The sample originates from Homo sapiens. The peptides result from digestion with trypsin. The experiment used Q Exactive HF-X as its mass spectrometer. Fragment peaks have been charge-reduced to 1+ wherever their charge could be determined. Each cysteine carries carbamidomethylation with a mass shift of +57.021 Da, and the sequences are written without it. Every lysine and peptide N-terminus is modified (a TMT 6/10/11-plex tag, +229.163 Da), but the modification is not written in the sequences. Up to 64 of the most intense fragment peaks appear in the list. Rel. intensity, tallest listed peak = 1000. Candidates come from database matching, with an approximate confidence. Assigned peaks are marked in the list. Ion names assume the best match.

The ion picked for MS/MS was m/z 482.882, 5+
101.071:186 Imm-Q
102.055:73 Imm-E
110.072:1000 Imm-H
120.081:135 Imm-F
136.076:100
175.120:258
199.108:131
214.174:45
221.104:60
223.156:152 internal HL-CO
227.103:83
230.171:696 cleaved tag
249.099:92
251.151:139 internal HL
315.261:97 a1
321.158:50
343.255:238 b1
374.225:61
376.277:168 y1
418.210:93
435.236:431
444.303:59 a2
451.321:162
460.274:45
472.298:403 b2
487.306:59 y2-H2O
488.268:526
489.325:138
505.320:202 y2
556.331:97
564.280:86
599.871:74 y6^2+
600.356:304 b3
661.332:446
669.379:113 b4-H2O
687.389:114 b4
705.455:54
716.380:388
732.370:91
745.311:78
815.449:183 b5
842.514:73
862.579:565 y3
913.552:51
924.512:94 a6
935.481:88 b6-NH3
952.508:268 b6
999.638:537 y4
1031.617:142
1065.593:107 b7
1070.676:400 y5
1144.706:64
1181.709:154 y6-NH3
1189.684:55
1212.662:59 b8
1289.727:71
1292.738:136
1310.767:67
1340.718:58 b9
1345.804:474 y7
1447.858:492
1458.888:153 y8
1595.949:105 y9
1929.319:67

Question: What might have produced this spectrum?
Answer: IEQSQHLFQAHKEK - secure

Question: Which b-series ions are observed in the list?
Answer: b1, b2, b3, b4, b5, b6, b7, b8 and b9.